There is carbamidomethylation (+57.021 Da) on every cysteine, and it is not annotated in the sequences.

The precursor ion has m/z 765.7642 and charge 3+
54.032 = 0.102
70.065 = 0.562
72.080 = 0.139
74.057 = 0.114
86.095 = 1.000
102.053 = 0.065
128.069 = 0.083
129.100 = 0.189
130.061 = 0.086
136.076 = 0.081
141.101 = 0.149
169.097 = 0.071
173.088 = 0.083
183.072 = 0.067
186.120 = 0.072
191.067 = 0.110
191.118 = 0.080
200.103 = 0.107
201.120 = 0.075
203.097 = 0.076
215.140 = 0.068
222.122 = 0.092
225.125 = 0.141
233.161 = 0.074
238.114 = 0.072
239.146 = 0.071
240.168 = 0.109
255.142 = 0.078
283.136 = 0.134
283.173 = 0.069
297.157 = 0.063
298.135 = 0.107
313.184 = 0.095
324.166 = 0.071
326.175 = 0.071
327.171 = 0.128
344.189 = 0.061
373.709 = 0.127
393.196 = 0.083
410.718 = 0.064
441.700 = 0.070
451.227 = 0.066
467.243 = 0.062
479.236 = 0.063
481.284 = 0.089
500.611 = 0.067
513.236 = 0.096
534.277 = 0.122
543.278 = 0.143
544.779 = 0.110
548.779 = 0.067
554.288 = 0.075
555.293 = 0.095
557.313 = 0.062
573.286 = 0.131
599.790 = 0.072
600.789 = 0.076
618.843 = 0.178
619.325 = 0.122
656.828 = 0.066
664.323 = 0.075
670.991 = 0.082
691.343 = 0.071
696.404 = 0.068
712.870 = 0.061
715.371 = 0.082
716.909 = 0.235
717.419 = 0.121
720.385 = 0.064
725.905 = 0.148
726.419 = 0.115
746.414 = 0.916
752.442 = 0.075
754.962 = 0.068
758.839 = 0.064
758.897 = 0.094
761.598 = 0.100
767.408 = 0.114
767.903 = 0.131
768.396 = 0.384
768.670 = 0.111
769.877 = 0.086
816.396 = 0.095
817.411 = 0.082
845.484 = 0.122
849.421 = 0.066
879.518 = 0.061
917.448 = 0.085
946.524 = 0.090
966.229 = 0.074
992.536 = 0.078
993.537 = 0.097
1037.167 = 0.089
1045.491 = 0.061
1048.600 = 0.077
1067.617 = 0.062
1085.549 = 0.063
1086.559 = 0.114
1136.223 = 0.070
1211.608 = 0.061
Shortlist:
* AQLPLKVEVEEITVPAGFVQK (highly likely)
Molecular formula: C106H175N25O31
Calculated monoisotopic mass: 2294.2886 Da
Mass error: -7.8 ppm
Intensity explained: 37%
Order taken from the database: A1-Q2, P4-E8, V9-E11, P15-K21
Assignments:
| m/z | ion |
|---|---|
| 746.414 | y7+ |
| 373.709 | y7++ |
| 845.484 | y8+ +V |
| 946.524 | y9+ +T |
| 1048.600 | y19++ |
| 200.103 | b2+ +AQ |
| 313.184 | b3+ +L |
| 879.518 | b8+ |
| 618.843 | b11++ +VEE |
| 725.905 | b13++ +IT |
| 129.100 | y1-H2O+ |
| 183.072 | b2-NH3+ |
| 481.284 | b9-NH3++ |
| 716.909 | b13-H2O++ |
| 70.065 | immonium P |
| 72.080 | immonium V |
| 86.095 | immonium L/I |
| 102.053 | immonium E |

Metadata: Sample: Sus scrofa domesticus. Experimental condition: strain: Large White x Landrace crossbred sows; time: day 6 after onset of estrus or insemination; method: Agilent 6550 Q-TOF, reversed-phase C18, positive ESI, auto MS/MS. Protein cleavage by trypsin. Dissociation method: CID.